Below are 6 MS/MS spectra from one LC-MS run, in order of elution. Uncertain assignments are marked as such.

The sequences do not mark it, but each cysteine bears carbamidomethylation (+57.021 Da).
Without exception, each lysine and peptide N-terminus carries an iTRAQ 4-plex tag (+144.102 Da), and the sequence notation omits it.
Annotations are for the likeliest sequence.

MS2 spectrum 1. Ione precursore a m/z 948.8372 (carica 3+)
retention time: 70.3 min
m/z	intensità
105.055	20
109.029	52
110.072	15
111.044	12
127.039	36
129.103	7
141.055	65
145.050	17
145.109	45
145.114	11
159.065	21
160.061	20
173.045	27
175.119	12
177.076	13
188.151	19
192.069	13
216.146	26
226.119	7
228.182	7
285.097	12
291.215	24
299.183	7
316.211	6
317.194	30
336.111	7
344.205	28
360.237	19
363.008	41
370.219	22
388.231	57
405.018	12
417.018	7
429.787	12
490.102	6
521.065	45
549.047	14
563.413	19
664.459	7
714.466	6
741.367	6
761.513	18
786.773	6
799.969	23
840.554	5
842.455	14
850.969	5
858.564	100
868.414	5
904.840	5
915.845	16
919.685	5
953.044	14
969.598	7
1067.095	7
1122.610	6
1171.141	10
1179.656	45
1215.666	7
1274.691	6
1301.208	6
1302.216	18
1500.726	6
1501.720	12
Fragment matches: -
Possible peptides: unassigned
Neutral mass: 2843.490 Da

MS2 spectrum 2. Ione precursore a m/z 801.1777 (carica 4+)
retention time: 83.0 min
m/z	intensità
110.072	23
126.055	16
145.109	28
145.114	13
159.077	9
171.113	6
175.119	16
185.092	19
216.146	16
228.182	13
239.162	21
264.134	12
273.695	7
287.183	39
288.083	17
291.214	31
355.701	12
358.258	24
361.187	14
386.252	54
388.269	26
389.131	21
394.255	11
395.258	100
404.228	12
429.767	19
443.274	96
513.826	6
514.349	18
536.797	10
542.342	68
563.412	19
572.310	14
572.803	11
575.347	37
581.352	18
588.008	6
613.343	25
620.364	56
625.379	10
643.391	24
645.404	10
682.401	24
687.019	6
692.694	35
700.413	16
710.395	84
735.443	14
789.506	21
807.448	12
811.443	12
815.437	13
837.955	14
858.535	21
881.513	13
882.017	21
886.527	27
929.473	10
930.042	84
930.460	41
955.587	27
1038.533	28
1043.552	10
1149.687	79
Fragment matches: -
Possible peptides: no confident match
Neutral mass: 3200.682 Da

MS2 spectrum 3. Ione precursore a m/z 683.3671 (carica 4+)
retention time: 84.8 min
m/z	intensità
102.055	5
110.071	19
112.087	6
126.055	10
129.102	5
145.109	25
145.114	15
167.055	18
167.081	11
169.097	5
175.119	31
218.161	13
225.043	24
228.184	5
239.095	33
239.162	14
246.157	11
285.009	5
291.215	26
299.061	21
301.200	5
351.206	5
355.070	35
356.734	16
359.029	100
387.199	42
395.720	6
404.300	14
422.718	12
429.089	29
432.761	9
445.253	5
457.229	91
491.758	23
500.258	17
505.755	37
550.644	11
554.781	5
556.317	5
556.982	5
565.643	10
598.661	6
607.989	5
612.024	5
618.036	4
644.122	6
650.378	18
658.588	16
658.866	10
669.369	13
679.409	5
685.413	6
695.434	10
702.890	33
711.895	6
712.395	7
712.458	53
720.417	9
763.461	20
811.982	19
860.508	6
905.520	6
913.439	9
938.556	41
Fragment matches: -
Possible peptides: not identified
Neutral mass: 2729.439 Da

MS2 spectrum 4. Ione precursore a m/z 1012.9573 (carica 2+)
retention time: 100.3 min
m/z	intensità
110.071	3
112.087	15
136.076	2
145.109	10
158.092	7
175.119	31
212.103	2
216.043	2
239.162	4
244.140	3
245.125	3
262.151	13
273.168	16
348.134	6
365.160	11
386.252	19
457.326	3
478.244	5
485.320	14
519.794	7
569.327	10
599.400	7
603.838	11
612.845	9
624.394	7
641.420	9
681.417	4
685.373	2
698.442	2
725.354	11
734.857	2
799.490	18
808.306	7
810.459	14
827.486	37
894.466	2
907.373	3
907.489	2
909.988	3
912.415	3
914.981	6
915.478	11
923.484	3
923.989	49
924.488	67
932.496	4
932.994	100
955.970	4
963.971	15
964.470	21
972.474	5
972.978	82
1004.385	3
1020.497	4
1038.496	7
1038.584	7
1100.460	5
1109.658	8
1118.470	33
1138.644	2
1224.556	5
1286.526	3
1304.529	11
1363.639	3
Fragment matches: -
Possible peptides: unassigned
Neutral mass: 2023.900 Da

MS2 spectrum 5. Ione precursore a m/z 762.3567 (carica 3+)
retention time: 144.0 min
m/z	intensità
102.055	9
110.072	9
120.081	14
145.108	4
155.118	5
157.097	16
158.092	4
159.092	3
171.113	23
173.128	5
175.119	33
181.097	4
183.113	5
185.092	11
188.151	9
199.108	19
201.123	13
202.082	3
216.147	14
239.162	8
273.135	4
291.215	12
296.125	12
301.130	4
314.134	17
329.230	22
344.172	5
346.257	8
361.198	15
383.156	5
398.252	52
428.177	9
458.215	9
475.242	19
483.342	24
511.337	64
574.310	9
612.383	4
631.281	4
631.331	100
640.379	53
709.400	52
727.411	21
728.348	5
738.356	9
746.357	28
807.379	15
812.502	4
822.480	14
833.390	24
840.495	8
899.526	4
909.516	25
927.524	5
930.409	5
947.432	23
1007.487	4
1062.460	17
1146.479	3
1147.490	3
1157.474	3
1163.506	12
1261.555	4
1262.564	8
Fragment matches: -
Possible peptides: no reliable match
Neutral mass: 2284.048 Da

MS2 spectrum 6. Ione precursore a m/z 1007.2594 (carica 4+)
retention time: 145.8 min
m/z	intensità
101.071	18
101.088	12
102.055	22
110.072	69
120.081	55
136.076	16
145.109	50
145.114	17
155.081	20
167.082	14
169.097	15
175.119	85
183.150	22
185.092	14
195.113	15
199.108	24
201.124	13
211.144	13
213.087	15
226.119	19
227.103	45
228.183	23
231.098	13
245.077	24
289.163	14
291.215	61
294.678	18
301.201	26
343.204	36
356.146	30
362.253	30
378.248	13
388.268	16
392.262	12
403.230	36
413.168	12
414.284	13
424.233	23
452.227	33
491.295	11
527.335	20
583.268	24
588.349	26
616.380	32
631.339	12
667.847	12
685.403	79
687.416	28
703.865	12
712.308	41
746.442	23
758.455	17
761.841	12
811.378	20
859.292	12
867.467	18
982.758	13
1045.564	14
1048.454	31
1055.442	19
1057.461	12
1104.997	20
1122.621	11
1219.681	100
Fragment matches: -
Possible peptides: no reliable match
Neutral mass: 4025.008 Da

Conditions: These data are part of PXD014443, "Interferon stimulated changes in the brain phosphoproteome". Material from Mus musculus was analysed. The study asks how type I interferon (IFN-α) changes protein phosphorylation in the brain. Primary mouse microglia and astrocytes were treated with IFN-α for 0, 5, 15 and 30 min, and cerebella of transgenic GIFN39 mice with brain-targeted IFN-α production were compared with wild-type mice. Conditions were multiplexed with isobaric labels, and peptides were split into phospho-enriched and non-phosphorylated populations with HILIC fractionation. Sample conditions: material: primary astrocytes; extract: singly phosphorylated peptides; fraction: 2. Digestion of the proteins employed trypsin. Spectra were acquired on Q Exactive.